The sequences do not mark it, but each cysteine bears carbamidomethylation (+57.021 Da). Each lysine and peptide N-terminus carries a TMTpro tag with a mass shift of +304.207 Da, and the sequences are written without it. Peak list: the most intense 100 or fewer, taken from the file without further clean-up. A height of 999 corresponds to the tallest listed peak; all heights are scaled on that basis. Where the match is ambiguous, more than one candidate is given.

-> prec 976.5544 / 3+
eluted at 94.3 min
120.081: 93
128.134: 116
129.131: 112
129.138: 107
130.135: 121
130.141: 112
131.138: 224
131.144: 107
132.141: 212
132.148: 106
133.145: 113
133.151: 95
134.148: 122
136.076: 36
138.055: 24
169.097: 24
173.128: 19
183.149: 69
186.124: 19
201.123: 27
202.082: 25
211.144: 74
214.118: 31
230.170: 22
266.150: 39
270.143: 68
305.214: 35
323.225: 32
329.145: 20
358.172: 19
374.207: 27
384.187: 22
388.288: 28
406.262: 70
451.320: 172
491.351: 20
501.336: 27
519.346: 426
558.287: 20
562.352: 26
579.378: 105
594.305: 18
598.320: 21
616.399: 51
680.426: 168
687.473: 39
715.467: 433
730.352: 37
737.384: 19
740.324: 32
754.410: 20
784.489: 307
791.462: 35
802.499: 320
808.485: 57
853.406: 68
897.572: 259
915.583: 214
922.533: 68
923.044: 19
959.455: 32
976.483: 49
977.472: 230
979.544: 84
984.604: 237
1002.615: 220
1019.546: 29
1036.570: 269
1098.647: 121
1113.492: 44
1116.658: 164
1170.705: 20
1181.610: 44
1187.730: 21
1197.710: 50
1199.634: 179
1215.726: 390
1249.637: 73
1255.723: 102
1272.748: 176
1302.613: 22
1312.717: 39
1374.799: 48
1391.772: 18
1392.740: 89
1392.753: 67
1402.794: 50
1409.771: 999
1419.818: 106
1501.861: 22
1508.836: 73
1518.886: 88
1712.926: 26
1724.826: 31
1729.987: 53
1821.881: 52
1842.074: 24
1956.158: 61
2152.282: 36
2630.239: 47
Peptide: TIPVSLSNVGFVPLYGGNQTQK
ID confidence: confident
Modifications: only the fixed ones; Intensity explained: 85%; Cleavages seen: 21 of 21; Protein: Family with sequence similarity 169, member A (Fam169a, A0A8I6G2A6); Taxon: Rattus norvegicus; Measured neutral mass: 2926.641 Da; Cleavage: one end was not made by the enzyme
Annotated peaks:
- imm F, 120.08
- reporter, 128.13
- reporter, 129.13
- reporter, 129.14
- reporter, 130.14
- reporter, 130.14
- reporter, 131.14
- reporter, 131.14
- reporter, 132.14
- reporter, 132.15
- reporter, 133.15
- reporter, 133.15
- reporter, 134.15
- imm Y, 136.08
- int(SL-CO), 173.13
- int(IP-CO), 183.15
- int(NV-CO), 186.12
- int(SL), 201.12
- int(SN), 202.08
- int(IP), 211.14
- int(NV), 214.12
- tag ion, 305.21
- int(QTQ), 358.17
- int(PLY), 374.21
- b1, 406.26
- y1, 451.32
- a2, 491.35
- b2-H2O, 501.34
- b2, 519.35
- y2-NH3, 562.35
- y2, 579.38
- int(PVSLSN), 598.32
- b3, 616.40
- y3, 680.43
- a4, 687.47
- b4, 715.47
- b5-H2O, 784.49
- y4-NH3, 791.46
- b5, 802.50
- y4, 808.49
- b6-H2O, 897.57
- b6, 915.58
- y5, 922.53
- y6, 979.54
- b7-H2O, 984.60
- b7, 1002.62
- y7-NH3, 1019.55
- y7, 1036.57
- b8-H2O, 1098.65
- b8, 1116.66
- a9, 1187.73
- b9-H2O, 1197.71
- y8, 1199.63
- b9, 1215.73
- b10-NH3, 1255.72
- b10, 1272.75
- y9, 1312.72
- y10-NH3, 1392.74
- b11-NH3, 1402.79
- y10, 1409.77
- b11, 1419.82
- b12-NH3, 1501.86
- y11, 1508.84
- b12, 1518.89
- y13, 1712.93

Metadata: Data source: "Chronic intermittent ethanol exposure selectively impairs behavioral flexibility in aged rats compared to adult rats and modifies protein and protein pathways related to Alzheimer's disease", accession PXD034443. Sampled organism(s): Rattus norvegicus. Sample details: material: hippocampus; time: aged (70 weeks old at start); tmt mix: ethanol gavage and water gavage rats; fraction: 21. Proteins were subjected to digestion with trypsin. For these measurements the instrument was Q Exactive HF.